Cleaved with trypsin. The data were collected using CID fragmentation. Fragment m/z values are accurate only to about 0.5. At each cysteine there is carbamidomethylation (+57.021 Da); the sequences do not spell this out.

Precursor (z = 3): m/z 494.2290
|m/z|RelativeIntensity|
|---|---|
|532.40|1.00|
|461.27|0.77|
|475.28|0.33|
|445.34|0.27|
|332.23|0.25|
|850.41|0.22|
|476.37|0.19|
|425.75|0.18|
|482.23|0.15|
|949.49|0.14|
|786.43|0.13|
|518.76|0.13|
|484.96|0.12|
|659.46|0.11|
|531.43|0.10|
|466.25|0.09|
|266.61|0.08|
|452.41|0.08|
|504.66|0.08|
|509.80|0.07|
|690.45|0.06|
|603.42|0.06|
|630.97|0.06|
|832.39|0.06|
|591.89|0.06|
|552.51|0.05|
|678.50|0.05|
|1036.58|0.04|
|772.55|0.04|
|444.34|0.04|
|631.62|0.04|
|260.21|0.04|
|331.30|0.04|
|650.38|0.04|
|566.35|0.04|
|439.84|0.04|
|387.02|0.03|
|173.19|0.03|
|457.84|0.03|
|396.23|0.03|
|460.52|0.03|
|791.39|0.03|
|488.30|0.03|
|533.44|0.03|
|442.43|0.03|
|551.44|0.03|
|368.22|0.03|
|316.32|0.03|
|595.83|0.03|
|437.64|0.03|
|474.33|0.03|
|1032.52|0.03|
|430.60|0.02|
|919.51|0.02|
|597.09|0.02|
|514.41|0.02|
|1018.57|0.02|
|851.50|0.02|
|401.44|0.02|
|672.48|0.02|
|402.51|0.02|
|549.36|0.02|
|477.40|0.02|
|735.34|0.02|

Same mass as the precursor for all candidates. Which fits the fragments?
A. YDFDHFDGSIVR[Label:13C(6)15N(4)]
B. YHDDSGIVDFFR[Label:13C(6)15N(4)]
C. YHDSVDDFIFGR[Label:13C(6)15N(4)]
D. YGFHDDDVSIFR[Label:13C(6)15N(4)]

Answer D: YGFHDDDVSIFR[Label:13C(6)15N(4)].

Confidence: 99%
Explained peaks:
266.61 → y4 2+
332.23 → y2
425.75 → b7 2+
445.34 → y3
466.25 → b8-H2O 2+
475.28 → b8 2+
514.41 → y4-H2O
518.76 → b9 2+
532.40 → y4
533.44 → y4 M+1
630.97 → y10 2+
659.46 → y11 2+
735.34 → b6
832.39 → b7-H2O
850.41 → b7
851.50 → b7 M+1
949.49 → b8
1036.58 → b9